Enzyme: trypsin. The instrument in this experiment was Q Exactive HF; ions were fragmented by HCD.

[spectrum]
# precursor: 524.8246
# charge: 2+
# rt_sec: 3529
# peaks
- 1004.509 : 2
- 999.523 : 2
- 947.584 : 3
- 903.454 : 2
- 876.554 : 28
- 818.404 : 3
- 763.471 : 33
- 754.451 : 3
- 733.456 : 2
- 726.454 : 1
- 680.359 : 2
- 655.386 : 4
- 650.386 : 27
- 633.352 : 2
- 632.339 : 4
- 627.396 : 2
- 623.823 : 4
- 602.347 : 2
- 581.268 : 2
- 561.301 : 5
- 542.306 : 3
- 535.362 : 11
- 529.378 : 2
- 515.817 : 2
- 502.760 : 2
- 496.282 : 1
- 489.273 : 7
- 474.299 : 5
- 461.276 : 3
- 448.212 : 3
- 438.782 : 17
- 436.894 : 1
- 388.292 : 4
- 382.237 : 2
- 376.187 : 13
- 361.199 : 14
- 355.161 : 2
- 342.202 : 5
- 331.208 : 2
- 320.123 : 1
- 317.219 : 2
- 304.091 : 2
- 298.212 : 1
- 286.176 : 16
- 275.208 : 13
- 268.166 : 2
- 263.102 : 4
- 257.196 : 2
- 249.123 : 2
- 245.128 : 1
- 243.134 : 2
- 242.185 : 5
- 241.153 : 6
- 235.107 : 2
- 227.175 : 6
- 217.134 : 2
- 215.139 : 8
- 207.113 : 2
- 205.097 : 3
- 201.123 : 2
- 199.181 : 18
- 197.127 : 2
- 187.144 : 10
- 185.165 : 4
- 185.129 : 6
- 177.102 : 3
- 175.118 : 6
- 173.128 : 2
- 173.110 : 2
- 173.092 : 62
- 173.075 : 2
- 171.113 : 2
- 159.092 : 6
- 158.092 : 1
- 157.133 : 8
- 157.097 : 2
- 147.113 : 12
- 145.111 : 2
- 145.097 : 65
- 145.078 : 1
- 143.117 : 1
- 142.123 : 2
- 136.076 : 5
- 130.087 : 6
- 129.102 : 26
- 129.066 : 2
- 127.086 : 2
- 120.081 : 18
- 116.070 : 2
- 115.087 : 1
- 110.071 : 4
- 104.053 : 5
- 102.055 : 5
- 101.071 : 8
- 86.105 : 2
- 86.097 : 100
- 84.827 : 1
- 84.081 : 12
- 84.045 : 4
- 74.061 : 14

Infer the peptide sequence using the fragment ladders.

Neutral mass 1047.635 Da (precursor m/z 524.8246, 2+).

Starting from water plus a proton (19.018), the y series reads from the C-terminus:
y1 147.113: +128.095 = K
y2 275.208: +128.095 = K
y3 388.292: +113.084 = L/I
y4 535.362: +147.070 = F
y5 650.386: +115.024 = D
y6 763.471: +113.085 = L/I
y7 876.554: +113.083 = L/I
y8 947.584: +71.030 = A
Going from the last y ion to the whole peptide (MH+): 101.06 = T

b ions: N-terminus first, starting mass one proton (1.007):
b2 173.092: +172.085 = tentatively A + T, order unknown
b3 286.176: +113.084 = L/I

It matches TALLDFLKK, which is 1047.633 Da by calculation. The steps do not tell L from I, so the letters chosen there are not shown by the ladders.

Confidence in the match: 99%
Identified fragments:
imm(L/I)	86.097
a2	145.097
b2	173.092
y6	763.471
y7	876.554
y5	650.386
y1-18	129.102
imm(F)	120.081
int(LL-28)	199.181
y7(2+)	438.782
b3	286.176
a1	74.061
y2	275.208
int(LDF)	376.187
y1	147.113
imm(K-17)	84.081
y4	535.362
int(AL-28)	157.133
int(LLDF)	489.273
int(LL)	227.175
y1-17	130.087
int(AL)	185.129
y8(2+)	474.299
int(LK)	242.185
int(LLD)	342.202
int(DF)	263.102
y3	388.292
y8	947.584
y2-18	257.196
b3-18	268.166
int(DF-28)	235.107
precursor-18(2+)	515.817
y6(2+)	382.237
int(ALL)	298.212